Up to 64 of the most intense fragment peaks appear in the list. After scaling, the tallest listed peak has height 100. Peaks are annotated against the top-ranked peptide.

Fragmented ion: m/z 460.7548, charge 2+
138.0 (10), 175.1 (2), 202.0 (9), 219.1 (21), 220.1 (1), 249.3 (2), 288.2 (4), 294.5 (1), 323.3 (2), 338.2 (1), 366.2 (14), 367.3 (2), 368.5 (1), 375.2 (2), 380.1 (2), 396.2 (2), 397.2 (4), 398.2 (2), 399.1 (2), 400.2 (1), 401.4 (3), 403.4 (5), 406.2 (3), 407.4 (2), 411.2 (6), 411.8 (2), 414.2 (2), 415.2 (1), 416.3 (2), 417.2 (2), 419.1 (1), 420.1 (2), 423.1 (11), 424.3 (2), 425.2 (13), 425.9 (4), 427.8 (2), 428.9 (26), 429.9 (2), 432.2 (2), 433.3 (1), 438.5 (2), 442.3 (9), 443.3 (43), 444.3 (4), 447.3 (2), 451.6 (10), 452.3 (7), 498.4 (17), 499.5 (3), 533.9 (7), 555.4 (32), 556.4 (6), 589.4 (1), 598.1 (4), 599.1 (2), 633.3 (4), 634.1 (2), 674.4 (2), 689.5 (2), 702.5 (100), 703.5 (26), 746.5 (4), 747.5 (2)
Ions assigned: y1 +R = 175.1, y2 +L = 288.2, y3 +I = 401.4, y4 +P = 498.4, y5 +G = 555.4, y6 +F = 702.5, y7 2+ +M(+15.99) = 425.2, b2 +AM(+15.99) = 219.1, b3 +F = 366.2, b4 +G = 423.1, b6 +PI = 633.3, b7 +L = 746.5, b4-NH3 = 406.2, p-H2O 2+ = 451.6, b3 isotope = 367.3, b4 isotope = 424.3, y4 isotope = 499.5, y5 isotope = 556.4, b6 isotope = 634.1, y6 isotope = 703.5, b7 isotope = 747.5
Plausible peptides: {"AM(+15.99)FGPILR": "99%"}
PTMs: oxidation on M2
Chemical formula: C42H69N11O10S
Backbone bonds with an ion: 7 of 7
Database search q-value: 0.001
Neutral mass: 919.495 Da
Order not fixed by the main ion series: none

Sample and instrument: The sample: run type: fraction series; organism: Methanosaeta and Candidatus Velamenicoccus archaeovorus (enrichment culture); material: cells; medium: methanogenic medium with limonene as carbon source; fraction: gel slice 01. Cleavage enzyme: trypsin. The fragmentation method was CID, and the measurements were made on LTQ Orbitrap Velos. Fragment m/z values are accurate only to about 0.5.